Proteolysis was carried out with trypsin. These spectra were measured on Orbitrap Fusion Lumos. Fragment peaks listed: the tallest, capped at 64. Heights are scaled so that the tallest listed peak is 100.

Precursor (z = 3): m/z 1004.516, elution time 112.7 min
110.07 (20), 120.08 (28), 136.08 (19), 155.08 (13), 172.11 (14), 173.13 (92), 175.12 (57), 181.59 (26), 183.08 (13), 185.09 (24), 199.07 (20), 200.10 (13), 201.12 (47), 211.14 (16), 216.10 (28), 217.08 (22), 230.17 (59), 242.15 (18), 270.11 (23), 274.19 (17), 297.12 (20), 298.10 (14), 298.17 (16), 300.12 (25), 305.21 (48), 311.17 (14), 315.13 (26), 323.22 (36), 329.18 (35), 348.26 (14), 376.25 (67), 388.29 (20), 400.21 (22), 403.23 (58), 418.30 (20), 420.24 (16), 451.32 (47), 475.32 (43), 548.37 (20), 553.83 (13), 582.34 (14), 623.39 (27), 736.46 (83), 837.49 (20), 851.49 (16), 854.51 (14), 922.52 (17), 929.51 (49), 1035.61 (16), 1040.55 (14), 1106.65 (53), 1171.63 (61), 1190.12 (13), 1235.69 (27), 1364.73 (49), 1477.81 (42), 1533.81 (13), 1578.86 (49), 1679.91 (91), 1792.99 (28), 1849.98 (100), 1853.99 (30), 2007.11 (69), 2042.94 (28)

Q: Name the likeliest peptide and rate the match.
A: SLQADTTNTDTALTTLEEALADK[+304.2071]ER (99%)

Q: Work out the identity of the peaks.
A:
* 173.13 = a2
* 1679.91 = y12
* 736.46 = y3
* 175.12 = y1
* 1106.65 = y7
* 1578.86 = y11
* 1364.73 = y9
* 305.21 = intact tag
* 201.12 = b2
* 1477.81 = y10
* 329.18 = b3
* 1792.99 = y13
* 1235.69 = y8
* 315.13 = QAD internal
* 400.21 = b4
* 922.52 = y5
* 1035.61 = y6
* 851.49 = y4
* 311.17 = b3-H2O
* 1040.55 = y16++
* 553.83 = y7++
* 1190.12 = y19-NH3++

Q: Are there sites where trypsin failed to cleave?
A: The enzyme failed to cut after K23, giving a count of 1.

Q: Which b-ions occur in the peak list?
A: b2, b3 and b4.

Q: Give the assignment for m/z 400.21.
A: m/z: 400.21 | Ion: b4 | Description: the first 4 residues (SLQA), charge 1+